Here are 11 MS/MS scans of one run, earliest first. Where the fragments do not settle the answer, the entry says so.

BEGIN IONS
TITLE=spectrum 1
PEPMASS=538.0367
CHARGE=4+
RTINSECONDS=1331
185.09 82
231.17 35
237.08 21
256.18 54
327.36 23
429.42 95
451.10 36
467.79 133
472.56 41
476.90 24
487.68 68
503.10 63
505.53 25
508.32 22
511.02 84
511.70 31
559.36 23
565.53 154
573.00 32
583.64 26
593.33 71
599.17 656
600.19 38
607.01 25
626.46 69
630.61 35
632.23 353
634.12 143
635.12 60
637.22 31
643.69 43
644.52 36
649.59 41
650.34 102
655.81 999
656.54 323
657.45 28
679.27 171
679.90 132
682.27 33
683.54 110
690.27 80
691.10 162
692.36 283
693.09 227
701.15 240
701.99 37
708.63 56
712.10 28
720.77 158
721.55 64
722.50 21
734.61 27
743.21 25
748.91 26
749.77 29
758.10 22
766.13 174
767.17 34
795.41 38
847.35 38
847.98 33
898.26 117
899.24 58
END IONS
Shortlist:
1. LAAVTYN[Deamidated]GVDNNKNKGQLTK 90%
Modified residues: deamidation on N7
Precursor error: +0.1 ppm
Backbone bonds with an ion: 7 of 19
Organism: Homo sapiens
Residues the ladder does not order: L1-A2, N7-G8, V9-D10, N11-K20
Fragment assignments: 185.09 is b2, 256.18 is b3, 511.02 is y14^3, 565.53 is y15^3, 573.00 is y10^2, 599.17 is y16^3, 632.23 is y17^3, 655.81 is y18^3, 679.90 is y12^2, 766.13 is y14^2, 898.26 is y16^2

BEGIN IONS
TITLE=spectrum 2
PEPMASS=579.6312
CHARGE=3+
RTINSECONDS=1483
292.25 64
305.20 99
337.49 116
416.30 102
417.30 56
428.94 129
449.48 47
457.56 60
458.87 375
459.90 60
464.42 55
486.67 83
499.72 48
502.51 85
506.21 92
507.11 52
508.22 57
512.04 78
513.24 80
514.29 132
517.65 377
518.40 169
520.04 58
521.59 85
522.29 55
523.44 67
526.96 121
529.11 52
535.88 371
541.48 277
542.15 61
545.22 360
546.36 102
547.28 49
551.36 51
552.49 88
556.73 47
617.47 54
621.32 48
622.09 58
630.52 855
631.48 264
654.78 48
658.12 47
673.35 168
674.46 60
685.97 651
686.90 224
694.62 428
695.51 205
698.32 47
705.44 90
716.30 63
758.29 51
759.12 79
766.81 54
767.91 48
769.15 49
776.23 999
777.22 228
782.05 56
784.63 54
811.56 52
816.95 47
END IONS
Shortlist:
1. N[Deamidated]AYQLTEKDKEIQR 75%
2. NAYQ[Deamidated]LTEKDKEIQR 20%
Organism: Homo sapiens
Fragment assignments (best match): 416.30 is y3, 458.87 is y7^2, 514.29 is y8-18^2, 517.65 is y12^3, 541.48 is y13^3, 545.22 is y4, 546.36 is y4 isotope, 630.52 is y10^2, 673.35 is y5, 674.46 is y5 isotope, 694.62 is y11^2, 776.23 is y12^2, 811.56 is y13^2

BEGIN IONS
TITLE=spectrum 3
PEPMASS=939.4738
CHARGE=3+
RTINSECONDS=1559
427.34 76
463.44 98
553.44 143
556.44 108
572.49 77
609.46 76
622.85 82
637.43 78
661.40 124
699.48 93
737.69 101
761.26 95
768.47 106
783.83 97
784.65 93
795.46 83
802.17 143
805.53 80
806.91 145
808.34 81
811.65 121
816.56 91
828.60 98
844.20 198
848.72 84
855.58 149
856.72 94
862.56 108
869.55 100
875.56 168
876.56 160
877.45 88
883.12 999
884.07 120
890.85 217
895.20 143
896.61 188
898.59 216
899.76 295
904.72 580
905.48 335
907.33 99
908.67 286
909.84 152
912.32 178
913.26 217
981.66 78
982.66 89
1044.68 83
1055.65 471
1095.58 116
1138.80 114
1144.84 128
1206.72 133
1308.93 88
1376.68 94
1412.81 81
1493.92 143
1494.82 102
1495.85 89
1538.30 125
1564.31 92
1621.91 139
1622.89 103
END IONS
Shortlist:
1. VEAPSLDVHMDSPDIN[Deamidated]IEGPDVKIPK 60%
2. other 40%
Fragment assignments: 427.34 is y8^2, 699.48 is y6, 768.47 is y14^2, 869.55 is y16^2, 982.66 is y9 or b18^2, 1095.58 is y10

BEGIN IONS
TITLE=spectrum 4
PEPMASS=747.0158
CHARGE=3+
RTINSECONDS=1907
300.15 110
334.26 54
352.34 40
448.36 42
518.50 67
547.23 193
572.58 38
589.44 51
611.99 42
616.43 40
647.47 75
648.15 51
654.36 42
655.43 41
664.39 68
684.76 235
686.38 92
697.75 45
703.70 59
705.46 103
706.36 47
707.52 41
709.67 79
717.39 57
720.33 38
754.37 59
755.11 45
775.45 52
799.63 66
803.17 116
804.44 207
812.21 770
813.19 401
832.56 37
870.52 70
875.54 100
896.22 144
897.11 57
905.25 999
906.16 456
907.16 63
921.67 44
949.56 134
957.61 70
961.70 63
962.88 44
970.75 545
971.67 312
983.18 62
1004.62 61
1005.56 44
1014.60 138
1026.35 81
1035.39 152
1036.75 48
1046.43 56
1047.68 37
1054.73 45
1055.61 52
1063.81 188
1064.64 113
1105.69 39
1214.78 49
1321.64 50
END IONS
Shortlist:
1. LGEMWNNTAADDKQ[Deamidated]PYEKK 85%
2. other 15%
Modified residues: deamidation on Q14
Precursor error: -0.3 ppm
Backbone bonds with an ion: 11 of 18
Organism: Homo sapiens
Residues the ladder does not order: T8-A9, A10-D12, K13-Q14, P15-E17
Fragment assignments: 300.15 is b3, 611.99 is y10^2, 664.39 is y5, 697.75 is y12^2, 755.11 is y13^2, 775.45 is y6-18, 803.17 is y14-18^2, 812.21 is y14^2, 896.22 is y15-18^2, 905.25 is y15^2, 921.67 is y7, 970.75 is y16^2, 983.18 is b17^2, 1026.35 is y17-18^2 or y17-17^2, 1035.39 is y17^2, 1063.81 is y18^2

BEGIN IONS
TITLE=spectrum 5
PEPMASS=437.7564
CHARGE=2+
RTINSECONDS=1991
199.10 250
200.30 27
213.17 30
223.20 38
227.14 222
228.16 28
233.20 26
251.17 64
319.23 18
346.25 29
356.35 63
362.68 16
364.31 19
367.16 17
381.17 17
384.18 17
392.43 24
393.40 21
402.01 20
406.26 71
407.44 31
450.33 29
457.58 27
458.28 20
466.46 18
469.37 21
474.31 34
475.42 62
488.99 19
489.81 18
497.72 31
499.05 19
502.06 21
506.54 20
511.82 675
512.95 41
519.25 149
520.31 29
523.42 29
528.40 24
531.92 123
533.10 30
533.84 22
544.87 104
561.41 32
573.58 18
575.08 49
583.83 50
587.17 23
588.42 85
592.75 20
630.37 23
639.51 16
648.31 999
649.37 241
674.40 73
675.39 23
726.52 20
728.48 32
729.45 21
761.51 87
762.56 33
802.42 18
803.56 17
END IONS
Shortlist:
1. ILEIMQK 98%
Modified residues: none
Precursor error: -1.3 ppm
Backbone bonds with an ion: 5 of 6
Organism: Homo sapiens
Specificity: one end was not made by the enzyme
Residues the ladder does not order: M5-Q6
Fragment assignments: 199.10 is a2, 227.14 is b2, 356.35 is b3, 406.26 is y3, 469.37 is b4, 519.25 is y4, 520.31 is y4 isotope, 630.37 is y5-18, 648.31 is y5, 649.37 is y5 isotope, 728.48 is b6, 761.51 is y6, 762.56 is y6 isotope

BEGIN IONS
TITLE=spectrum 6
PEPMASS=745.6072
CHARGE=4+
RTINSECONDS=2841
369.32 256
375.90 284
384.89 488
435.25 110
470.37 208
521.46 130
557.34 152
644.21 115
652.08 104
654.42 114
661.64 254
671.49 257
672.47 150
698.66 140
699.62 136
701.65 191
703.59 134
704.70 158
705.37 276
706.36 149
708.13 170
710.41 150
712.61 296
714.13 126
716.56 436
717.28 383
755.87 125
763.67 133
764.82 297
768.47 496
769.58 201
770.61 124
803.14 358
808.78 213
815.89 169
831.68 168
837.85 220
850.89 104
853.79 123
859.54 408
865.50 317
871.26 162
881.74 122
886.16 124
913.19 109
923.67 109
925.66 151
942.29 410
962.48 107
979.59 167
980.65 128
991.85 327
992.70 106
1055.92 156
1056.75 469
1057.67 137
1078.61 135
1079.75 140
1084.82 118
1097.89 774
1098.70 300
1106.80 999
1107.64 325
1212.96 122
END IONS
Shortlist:
1. LGDSS[Phospho]GPALKRSFEVEEVETPNSTPPR 45%
2. LGDS[Phospho]SGPALKRSFEVEEVETPNSTPPR 45%
Organism: Homo sapiens
Fragment assignments (best match): 369.32 is y3, 384.89 is y7^2 or b12-98^3, 470.37 is y4, 557.34 is y5, 654.42 is y6-17, 671.49 is y6, 763.67 is b14^2, 768.47 is y7, 769.58 is y7 isotope, 942.29 is b17^2, 991.85 is b18^2, 1106.80 is b20^2

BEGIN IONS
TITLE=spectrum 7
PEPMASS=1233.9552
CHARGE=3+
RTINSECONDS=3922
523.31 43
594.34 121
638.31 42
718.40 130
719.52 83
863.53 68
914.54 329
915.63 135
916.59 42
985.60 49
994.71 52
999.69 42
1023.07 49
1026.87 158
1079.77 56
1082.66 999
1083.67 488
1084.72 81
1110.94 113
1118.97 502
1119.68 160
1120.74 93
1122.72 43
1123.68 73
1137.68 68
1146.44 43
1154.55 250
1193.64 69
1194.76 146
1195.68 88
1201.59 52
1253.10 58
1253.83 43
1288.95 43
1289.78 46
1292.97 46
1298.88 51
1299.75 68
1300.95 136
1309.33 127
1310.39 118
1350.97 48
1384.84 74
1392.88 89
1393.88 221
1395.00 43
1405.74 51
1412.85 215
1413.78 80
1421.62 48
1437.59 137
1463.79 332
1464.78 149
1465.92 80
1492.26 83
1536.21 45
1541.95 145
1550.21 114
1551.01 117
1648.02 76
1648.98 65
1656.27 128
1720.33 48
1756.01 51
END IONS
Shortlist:
1. VEIQMPKPAEAPTAPSPAQ[Deamidated]TLENSEPAPVSQLQSR 70%
2. VEIQMPKPAEAPTAPSPAQTLEN[Deamidated]SEPAPVSQLQSR 20%
Organism: Homo sapiens
Fragment assignments (best match): 718.40 is y6, 914.54 is y8, 915.63 is y8 isotope, 985.60 is y9, 994.71 is b9, 1026.87 is y19^2, 1082.66 is y10, 1083.67 is y10 isotope, 1118.97 is y21^2, 1123.68 is b10, 1154.55 is y22^2, 1193.64 is y11-18, 1194.76 is b11, 1195.68 is b11 isotope, 1201.59 is b23^2, 1253.83 is y24^2, 1300.95 is b25-18^2, 1384.84 is b27-18^2, 1392.88 is b13, 1393.88 is b27^2, 1412.85 is y13, 1413.78 is y13 isotope, 1437.59 is y28^2, 1463.79 is b14, 1464.78 is b14 isotope, 1541.95 is y14 or y30-17^2, 1550.21 is y30^2, 1648.02 is b16, 1648.98 is b16 isotope, 1656.27 is b32^2, 1756.01 is y16

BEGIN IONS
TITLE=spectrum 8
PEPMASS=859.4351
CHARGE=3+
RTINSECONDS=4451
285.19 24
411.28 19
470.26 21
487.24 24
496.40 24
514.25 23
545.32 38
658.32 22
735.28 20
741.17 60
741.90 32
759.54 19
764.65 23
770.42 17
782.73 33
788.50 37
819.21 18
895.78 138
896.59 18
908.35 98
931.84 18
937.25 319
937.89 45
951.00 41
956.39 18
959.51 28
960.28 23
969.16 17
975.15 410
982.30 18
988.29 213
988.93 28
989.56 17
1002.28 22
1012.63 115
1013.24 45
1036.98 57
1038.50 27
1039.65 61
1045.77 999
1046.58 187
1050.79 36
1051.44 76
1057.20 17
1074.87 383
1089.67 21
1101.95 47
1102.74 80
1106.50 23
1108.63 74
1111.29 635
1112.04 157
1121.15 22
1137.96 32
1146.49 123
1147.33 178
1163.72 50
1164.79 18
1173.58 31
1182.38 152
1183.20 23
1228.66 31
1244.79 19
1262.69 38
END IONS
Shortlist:
1. VNAAMN[Deamidated]GQLPFAVVGSMDEVKVGNK 80%
2. VNAAMNGQ[Deamidated]LPFAVVGSMDEVKVGNK 10%
Organism: Homo sapiens
Fragment assignments (best match): 285.19 is b3, 470.26 is b5-17, 487.24 is b5, 545.32 is y5, 895.78 is y17^2, 959.51 is y18^2, 988.29 is y19^2, 1045.77 is y20^2, 1106.50 is y10, 1111.29 is y21^2, 1146.49 is y22^2 or y11-17, 1163.72 is y11, 1164.79 is y11 isotope, 1182.38 is y23^2, 1262.69 is y12

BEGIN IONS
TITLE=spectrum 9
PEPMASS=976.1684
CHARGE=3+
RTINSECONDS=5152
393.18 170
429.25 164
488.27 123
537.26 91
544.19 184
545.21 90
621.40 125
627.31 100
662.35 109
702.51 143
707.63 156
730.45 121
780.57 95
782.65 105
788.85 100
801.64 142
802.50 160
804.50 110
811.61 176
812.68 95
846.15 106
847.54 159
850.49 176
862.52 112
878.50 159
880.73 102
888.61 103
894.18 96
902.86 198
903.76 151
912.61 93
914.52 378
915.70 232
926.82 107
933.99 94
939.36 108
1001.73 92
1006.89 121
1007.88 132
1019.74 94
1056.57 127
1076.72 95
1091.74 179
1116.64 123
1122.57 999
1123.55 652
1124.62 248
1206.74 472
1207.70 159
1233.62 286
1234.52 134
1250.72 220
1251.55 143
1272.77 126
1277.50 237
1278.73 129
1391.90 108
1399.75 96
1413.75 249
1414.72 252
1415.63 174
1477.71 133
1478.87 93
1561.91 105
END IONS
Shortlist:
1. IKLMSELVSN[Deamidated]GVQIYQFPTDDDTIAK 45%
2. IKLMSELVSNGVQIYQFPTDDDTIAK selected as M+1 40%
3. other 15%
Organism: Homo sapiens
Fragment assignments (best match): 488.27 is y9^2, 662.35 is y6, 702.51 is b6, 707.63 is y12^2, 878.50 is y8, 894.18 is b16-18^2, 914.52 is b8, 915.70 is b8 isotope, 1001.73 is b9, 1056.57 is y19^2, 1116.64 is b10, 1122.57 is y10, 1123.55 is y10 isotope, 1233.62 is y11-17, 1234.52 is y11-17 isotope, 1250.72 is y11, 1251.55 is y11 isotope, 1272.77 is b12, 1413.75 is y12, 1414.72 is y12 isotope

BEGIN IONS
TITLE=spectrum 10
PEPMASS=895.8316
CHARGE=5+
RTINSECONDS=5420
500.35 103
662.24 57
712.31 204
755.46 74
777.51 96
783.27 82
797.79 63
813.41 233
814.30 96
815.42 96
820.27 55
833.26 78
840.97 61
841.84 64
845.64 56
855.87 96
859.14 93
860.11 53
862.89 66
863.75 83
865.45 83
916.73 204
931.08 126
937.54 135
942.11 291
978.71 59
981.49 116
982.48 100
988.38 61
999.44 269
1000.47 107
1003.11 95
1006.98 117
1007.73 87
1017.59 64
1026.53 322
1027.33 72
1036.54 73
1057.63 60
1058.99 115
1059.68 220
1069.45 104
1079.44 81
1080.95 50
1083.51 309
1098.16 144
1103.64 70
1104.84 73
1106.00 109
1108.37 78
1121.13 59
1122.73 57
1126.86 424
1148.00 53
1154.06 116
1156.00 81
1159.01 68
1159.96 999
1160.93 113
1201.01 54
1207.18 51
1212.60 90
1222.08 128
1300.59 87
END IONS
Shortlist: unknown

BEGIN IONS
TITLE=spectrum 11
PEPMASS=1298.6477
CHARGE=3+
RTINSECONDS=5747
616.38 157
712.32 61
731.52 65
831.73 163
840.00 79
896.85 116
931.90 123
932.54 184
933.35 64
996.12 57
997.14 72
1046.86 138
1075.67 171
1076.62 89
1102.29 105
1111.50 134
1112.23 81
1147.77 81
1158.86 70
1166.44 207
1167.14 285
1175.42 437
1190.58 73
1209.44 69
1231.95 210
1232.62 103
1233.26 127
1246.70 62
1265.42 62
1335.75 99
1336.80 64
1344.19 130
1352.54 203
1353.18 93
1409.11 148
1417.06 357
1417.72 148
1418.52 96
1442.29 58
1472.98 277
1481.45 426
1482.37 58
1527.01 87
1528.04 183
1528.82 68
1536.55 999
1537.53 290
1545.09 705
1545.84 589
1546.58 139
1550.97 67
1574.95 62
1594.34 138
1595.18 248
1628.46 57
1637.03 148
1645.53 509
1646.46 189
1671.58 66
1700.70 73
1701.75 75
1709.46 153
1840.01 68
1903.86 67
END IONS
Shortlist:
1. SEEMQTVQQEQ[Deamidated]LLQETQALQQSFLSEKDSLLQR 40%
2. SEEMQTVQQEQLLQETQ[Deamidated]ALQQSFLSEKDSLLQR 10%
3. SEEMQTVQQEQLLQETQALQQSFLSEKDSLLQR selected as M+1 10%
4. SEEMQTVQQEQLLQETQALQ[Deamidated]QSFLSEKDSLLQR 5%
5. other 35%
Fragment assignments (best match): 616.38 is y5, 731.52 is y6, 840.00 is y14^2, 931.90 is y16^2, 996.12 is y17^2, 1046.86 is y18^2, 1075.67 is y9, 1076.62 is y9 isotope, 1102.29 is y19-18^2, 1111.50 is y19^2, 1175.42 is y20^2, 1190.58 is b10, 1231.95 is y21^2, 1335.75 is y11, 1336.80 is y11 isotope, 1352.54 is y23^2, 1417.06 is y24^2, 1481.45 is y25^2, 1536.55 is y26-18^2, 1545.09 is y26^2, 1550.97 is y13, 1595.18 is y27^2, 1645.53 is y28^2, 1709.46 is y29^2, 1903.86 is b16

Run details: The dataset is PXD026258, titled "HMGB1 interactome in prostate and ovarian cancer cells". Source species: Homo sapiens. Conditions of this sample: material: cancer cells. Protease: trypsin. Recorded with CID fragmentation (instrument: LTQ Orbitrap Velos). Fragment tolerance: 0.5 m/z.